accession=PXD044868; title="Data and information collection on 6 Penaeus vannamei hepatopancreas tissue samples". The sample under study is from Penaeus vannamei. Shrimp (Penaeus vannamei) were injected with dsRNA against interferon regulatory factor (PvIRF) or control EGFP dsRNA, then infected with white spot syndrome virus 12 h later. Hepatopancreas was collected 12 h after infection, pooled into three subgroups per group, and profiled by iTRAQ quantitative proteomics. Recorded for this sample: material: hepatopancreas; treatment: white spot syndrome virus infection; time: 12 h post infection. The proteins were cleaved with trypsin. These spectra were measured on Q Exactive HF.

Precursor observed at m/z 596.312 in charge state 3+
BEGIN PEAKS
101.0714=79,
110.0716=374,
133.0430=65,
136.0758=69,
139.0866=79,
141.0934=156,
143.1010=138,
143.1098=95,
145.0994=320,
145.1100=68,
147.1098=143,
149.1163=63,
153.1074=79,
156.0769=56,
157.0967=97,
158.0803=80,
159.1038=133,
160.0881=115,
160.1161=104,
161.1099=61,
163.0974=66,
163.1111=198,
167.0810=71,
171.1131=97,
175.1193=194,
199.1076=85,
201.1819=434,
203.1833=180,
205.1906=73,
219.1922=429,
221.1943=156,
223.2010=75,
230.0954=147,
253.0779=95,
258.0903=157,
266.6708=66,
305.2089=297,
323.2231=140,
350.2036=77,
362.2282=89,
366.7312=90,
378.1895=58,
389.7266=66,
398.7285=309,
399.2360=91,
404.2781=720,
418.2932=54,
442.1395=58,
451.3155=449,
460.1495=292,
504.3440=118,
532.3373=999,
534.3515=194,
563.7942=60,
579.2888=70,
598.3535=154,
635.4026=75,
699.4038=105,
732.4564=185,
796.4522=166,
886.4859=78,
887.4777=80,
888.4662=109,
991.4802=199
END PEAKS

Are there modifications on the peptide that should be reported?
Yes. The peptide carries the following: an iTRAQ 8-plex tag on the N-terminus, carbamidomethylation on C4, oxidation on M9 and an iTRAQ 8-plex tag on K10.

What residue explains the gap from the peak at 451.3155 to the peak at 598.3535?
The spacing of 147.0380 matches methionine (M) with oxidation, whose residue mass is 147.0354.

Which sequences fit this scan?
[iTRAQ8plex]-VQPC[Carbamidomethyl]SDPTM[Oxidation]K[iTRAQ8plex]
ID confidence: firm

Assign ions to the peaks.
101.0714 immonium Q, 133.0430 immonium C(cam), 350.2036 y(3)^2, 366.7312 y(4)-64^2, 389.7266 y(4)-18^2, 398.7285 y(4)^2, 404.2781 b(1), 451.3155 y(1), 460.1495 internal PC[Carbamidomethyl]SD, 504.3440 a(2), 532.3373 b(2), 534.3515 y(2)-64, 598.3535 y(2), 635.4026 y(3)-64, 699.4038 y(3), 732.4564 y(4)-64, 796.4522 y(4), 991.4802 b(6)

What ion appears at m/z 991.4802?
mz=991.4802; ion=b(6); description=the first 6 residues (VQPCSD), charge 1+